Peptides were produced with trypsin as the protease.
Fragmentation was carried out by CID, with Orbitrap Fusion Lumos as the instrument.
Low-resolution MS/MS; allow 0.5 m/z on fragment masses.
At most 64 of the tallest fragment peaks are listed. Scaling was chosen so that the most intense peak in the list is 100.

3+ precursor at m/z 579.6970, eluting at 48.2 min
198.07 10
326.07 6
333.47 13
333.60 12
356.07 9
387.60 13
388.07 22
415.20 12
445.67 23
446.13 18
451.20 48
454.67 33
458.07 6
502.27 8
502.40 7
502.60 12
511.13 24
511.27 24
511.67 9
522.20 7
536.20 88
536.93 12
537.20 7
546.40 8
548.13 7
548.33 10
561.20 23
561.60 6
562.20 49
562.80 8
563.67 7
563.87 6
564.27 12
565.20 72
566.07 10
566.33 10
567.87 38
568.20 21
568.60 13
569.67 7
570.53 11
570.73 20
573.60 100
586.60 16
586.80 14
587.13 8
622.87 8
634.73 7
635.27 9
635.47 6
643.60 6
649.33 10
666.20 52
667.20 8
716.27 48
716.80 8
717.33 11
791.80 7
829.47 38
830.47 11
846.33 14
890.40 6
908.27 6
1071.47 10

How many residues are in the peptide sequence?
Its length is 9 residues.

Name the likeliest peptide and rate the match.
(tmtpro)-QIGIIK(glut)TNK(tmtpro)
Estimated probability: 90%
Other candidates: none close

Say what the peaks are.
573.60 prec-18(3+)
536.20 b6(2+)
565.20 y2
666.20 y3
716.27 b4
451.20 y1
567.87 y6(2+)
829.47 b5
454.67 y4(2+)
511.13 y5(2+)
445.67 y4-18(2+)
586.60 b7(2+)
333.60 y3(2+)
415.20 b5(2+)
830.47 b5 M+1
566.07 y2 M+1
1071.47 b6
649.33 y3-17
502.27 y5-18(2+)
667.20 y3 M+1
546.40 b2
548.13 y2-17
634.73 b8-18(2+)
908.27 y4
890.40 y4-18

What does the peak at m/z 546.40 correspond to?
Identity of m/z 546.40: b2 - the first 2 residues (QI), charge 1+.

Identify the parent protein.
RNA-binding protein FUS (FUS, P35637), residues 307 to 315 (other genes whose proteins hold it: 1).

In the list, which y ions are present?
y1, y2, y3, y4, y5 and y6.